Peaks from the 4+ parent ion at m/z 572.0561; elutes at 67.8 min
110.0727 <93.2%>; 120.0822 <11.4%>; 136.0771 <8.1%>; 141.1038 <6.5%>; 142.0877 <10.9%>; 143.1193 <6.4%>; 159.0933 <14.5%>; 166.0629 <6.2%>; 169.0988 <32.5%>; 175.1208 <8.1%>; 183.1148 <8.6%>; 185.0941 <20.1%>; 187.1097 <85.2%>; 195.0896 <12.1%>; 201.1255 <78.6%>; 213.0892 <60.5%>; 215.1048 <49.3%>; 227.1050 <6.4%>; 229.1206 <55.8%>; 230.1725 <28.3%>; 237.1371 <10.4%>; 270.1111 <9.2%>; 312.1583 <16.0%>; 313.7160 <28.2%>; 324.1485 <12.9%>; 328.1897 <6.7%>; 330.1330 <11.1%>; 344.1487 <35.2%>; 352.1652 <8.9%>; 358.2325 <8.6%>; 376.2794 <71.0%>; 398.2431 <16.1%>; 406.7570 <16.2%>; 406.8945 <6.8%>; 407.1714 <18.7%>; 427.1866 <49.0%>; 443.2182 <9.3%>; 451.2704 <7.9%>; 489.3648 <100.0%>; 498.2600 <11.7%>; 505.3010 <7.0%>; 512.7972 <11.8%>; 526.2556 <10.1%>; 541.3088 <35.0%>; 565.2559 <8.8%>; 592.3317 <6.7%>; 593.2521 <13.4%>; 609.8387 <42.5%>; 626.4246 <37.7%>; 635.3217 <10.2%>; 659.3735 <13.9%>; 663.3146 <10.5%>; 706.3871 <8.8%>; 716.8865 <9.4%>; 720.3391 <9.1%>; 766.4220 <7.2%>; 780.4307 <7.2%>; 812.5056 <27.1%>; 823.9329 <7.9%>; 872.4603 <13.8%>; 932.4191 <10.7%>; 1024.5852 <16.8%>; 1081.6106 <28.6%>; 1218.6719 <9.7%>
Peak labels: 376.2794 = y1 +K[TMT6plex], 489.3648 = y2 +L, 626.4246 = y3 +H, 313.7160 = y3++, 812.5056 = y4 +W, 406.7570 = y4++, 1024.5852 = y6 +PD, 512.7972 = y6++, 1081.6106 = y7 +G, 541.3088 = y7++, 1218.6719 = y8 +H, 609.8387 = y8++, 406.8945 = y8+++, 659.3735 = y9++ +V, 716.8865 = y10++ +D, 766.4220 = y11++ +V, 823.9329 = y12++ +D, 872.4603 = y13++ +P, 215.1048 = b2 +VD, 328.1897 = b3 +I, 443.2182 = b4 +D, 398.2431 = y4-NH3++, 187.1097 = a2, 185.0941 = PD-CO internal, 195.0896 = HG internal, 201.1255 = DI-CO internal, 213.0892 = PD internal, 229.1206 = DI internal, 237.1371 = VH internal, 270.1111 = GPD internal, 312.1583 = DVP internal, 324.1485 = WH internal, 330.1330 = DVD internal, 344.1487 = DID internal, 352.1652 = DVH internal, 407.1714 = HGPD internal, 427.1866 = DVPD internal, 526.2556 = PDVDV internal, 663.3146 = PDVDVH internal, 110.0727 = imm. H, 159.0933 = imm. W, 230.1725 = intact tag
Peptide candidates:
1. VDIDVPDVDVHGPDWHLK[TMT6plex] (0.99)
Modified residues: a TMT 6/10/11-plex tag on K18; Calculated mass: 2284.1691 Da; Mass error: +11.5 ppm; Cleavages seen: 15 of 17; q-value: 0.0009; Neutral mass: 2284.195 Da

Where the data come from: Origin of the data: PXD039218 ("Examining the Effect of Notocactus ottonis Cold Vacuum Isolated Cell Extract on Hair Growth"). Sample details: organism: Mus musculus; material: skin; treatment: vehicle (propylene glycol, ethanol, water); time: 1 week; fraction: 4. Protease for the digest: trypsin. Spectra from Q Exactive, fragmentation method HCD.